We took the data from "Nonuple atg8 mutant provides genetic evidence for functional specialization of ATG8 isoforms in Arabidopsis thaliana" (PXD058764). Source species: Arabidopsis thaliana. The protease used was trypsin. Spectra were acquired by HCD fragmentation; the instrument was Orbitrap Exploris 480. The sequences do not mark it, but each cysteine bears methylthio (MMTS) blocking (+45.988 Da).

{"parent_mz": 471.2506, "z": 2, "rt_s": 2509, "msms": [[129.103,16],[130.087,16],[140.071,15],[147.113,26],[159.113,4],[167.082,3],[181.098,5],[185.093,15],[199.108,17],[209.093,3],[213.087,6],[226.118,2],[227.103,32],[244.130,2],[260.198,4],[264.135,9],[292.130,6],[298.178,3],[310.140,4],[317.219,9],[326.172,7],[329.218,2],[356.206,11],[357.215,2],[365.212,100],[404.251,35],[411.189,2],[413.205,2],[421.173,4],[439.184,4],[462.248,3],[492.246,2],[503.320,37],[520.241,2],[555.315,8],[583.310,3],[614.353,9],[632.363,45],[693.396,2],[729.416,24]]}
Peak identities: 147.113 -> y1 +K, 260.198 -> y2 +L, 317.219 -> y3 +G, 404.251 -> y4 +S, 503.320 -> y5 +V, 632.363 -> y6 +E, 729.416 -> y7 +P, 365.212 -> y7²⁺, 213.087 -> b2 +(-18.01)-ET, 310.140 -> b3 +P, 439.184 -> b4 +E, 129.103 -> y1-H2O, 130.087 -> y1-NH3, 614.353 -> y6-H2O, 356.206 -> y7-H2O²⁺, 292.130 -> b3-H2O, 421.173 -> b4-H2O, 520.241 -> b5-H2O, 185.093 -> a2, 411.189 -> a4, 462.248 -> precursor-H2O²⁺, 181.098 -> int. TP-H2O, 199.108 -> int. TP, 209.093 -> int. PE-H2O, 226.118 -> int. VSG-H2O, 227.103 -> int. PE, 244.130 -> int. VSG, 326.172 -> int. PEV, 357.215 -> int. VSGL, 413.205 -> int. PEVS, 583.310 -> int. PEVSGL
Best hit: (-18.01)-ETPEVSGLK (likely, 70%)
Neutral mass: 940.487 Da